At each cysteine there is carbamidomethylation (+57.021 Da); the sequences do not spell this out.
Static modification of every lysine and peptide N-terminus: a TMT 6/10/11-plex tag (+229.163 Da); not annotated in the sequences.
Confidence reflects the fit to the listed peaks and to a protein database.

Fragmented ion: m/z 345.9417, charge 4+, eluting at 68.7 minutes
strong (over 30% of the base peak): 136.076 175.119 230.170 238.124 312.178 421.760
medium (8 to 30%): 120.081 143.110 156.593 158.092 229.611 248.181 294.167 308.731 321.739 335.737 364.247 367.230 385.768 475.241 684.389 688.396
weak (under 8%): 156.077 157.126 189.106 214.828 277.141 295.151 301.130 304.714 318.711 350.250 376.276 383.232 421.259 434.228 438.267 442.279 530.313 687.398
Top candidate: M[Oxidation]KGDYHR
Confidence: 0.98
Runners-up: nothing close
Chemical formula: C54[13C]8H99N15[15N]2O16S | Monoisotopic mass: 1379.7385 Da | Precursor error: -0.6 ppm | Cleavages seen: 3 of 6 | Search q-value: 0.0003 | From protein: 14-3-3 protein epsilon (YWHAE, P62258) | Precursor neutral mass: 1379.738 Da | Residues whose order the peaks leave open: M1-D4
Peaks accounted for: y1 +R 175.119 | y2 +H 312.178 | y2(2+) 156.593 | y3 +Y 475.241 | y3(2+) 238.124 | y1-NH3 158.092 | y2-H2O 294.167 | y2-NH3 295.151 | y3-NH3(2+) 229.611 | internal YH 301.130 | internal KGD 530.313 | imm. Y 136.076 | intact tag 230.170

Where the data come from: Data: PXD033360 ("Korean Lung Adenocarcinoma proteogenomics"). Taxonomy: Homo sapiens. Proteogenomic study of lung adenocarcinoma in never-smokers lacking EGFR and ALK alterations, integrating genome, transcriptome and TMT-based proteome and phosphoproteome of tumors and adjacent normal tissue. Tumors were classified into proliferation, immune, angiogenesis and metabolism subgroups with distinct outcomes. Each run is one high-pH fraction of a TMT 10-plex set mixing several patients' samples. Sample details: material: lung tissue; clinical group: never-smoker lung adenocarcinoma without EGFR or ALK alteration; extract: tryptic peptides, high-pH reversed-phase fraction, global proteome; fraction: 10. Cleaved with trypsin. Mass spectrometer: Q Exactive. Fragmentation method: HCD.